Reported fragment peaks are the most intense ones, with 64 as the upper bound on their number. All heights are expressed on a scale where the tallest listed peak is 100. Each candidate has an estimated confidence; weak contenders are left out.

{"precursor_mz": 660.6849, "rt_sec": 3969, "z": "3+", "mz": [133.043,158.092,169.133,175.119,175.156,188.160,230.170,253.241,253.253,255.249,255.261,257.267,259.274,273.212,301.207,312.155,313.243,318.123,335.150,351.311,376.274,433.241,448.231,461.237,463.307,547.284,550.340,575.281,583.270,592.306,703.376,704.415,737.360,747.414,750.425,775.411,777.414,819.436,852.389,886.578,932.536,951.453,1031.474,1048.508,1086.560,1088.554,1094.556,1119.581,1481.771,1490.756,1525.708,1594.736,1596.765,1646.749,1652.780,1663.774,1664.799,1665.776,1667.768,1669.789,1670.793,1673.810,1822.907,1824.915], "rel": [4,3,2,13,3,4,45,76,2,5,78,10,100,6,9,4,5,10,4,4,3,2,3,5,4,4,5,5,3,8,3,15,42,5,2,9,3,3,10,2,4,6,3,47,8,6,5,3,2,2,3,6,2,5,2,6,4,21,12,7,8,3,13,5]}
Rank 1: (+229.16)-AC(+57.02)NK(+229.16)PVDSTTLC(+57.02)R (prob. 99%)
Modified residues: a TMT 6/10/11-plex tag on the N-terminus, carbamidomethylation on C2, a TMT 6/10/11-plex tag on K4 and carbamidomethylation on C12 | Calculated monoisotopic mass: 1979.0334 Da | Matched intensity: 32% | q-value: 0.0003 | Source protein: Cysteine and glycine-rich protein (MGAL_10B051568, A0A8B6HEV7) | Protein positions: 145-157 | Taxon: Mytilus galloprovincialis
Fragment assignments:
133.043,C(cam) immonium
158.092,y1-NH3+
175.119,y1+
230.170,intact tag
273.212,a1+
301.207,b1+
312.155,int(PVD)
318.123,y2-NH3+
335.150,y2+
433.241,a2+
448.231,y3+
461.237,b2+
547.284,a3+
575.281,b3+
737.360,y6+
852.389,y7+
932.536,b4+
951.453,y8+
1031.474,y9-NH3+
1048.508,y9+

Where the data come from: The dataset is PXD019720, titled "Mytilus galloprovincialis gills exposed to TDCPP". This one is from Mytilus galloprovincialis. The sample: run type: fraction series; material: gills; mixed conditions: control, solvent control (acetone) and TDCPP 10 µg/L at 7 and 28 days; extract: high pH reversed-phase peptide fraction; fraction: fraction 5. enzyme=trypsin. The mass spectrometer was LTQ Orbitrap Elite.